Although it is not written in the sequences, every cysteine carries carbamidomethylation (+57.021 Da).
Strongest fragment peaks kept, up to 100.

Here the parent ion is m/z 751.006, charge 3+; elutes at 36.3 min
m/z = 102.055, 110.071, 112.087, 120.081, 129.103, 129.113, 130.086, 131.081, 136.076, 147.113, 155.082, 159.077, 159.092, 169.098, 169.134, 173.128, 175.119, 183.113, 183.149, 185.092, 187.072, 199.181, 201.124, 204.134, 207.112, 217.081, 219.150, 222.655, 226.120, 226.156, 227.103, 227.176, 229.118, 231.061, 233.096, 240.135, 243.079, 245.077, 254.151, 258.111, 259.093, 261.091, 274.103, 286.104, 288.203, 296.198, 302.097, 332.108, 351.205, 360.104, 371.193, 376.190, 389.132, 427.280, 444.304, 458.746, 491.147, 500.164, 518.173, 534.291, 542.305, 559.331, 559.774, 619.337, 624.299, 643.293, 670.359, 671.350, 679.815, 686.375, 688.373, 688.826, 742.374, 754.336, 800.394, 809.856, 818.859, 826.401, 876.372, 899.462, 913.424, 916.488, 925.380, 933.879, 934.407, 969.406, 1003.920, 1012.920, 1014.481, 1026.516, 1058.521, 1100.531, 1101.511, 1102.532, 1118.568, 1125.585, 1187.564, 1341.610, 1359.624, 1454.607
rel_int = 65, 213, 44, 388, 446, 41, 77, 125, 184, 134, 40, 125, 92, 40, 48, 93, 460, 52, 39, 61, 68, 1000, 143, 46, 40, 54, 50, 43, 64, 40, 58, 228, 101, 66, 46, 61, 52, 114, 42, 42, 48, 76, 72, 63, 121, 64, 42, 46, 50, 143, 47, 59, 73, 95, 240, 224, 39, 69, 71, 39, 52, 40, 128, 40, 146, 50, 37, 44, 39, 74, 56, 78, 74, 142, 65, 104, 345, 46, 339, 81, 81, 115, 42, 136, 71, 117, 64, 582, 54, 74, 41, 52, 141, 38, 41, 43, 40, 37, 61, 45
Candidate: LISADDEMEESDVEEDLRR [99%]
Formula: C90H147N25O40S
Monoisotopic mass: 2249.9958 Da
Cleavages seen: 14 of 18
Neutral mass: 2249.996 Da
Fragment assignments: 102.055 is Imm-E, 112.087 is Imm-R-NH3, 129.113 is Imm-R, 131.081 is int(SA-CO), 159.077 is int(SA), 173.128 is int(IS-CO), 175.119 is y1+, 183.113 is int(IS-H2O), 187.072 is int(AD), 199.181 is a2+, 201.124 is int(IS), 217.081 is int(ES), 222.655 is y3++, 227.176 is b2+, 229.118 is int(VE), 231.061 is int(DD), 233.096 is int(EM-CO), 243.079 is int(EM-H2O), 245.077 is int(DE), 259.093 is int(EE), 261.091 is int(EM), 274.103 is int(SAD), 296.198 is b3-H2O+, 302.097 is int(ADD), 332.108 is int(ESD), 360.104 is int(DDE), 389.132 is int(SADD), 427.280 is y3-NH3+, 444.304 is y3+, 458.746 is y7++, 491.147 is int(DDEM), 542.305 is y4-NH3+, 559.331 is y4+, 559.774 is y9++, 624.299 is y10++, 670.359 is y5-H2O+, 671.350 is y5-NH3+, 679.815 is y11-H2O++, 688.373 is y5+, 688.826 is y11++, 754.336 is y12++, 800.394 is y6-NH3+, 809.856 is y13-H2O++, 818.859 is y13++, 876.372 is y14++, 899.462 is y7-NH3+, 916.488 is y7+, 925.380 is y15-NH3++, 933.879 is y15++, 969.406 is y16++, 1003.920 is y17-H2O++, 1012.920 is y17++, 1014.481 is y8-NH3+, 1100.531 is y9-H2O+, 1101.511 is y9-NH3+

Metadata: Sample conditions: run type: standard. Frag. method: HCD. The peptides are synthetic standards.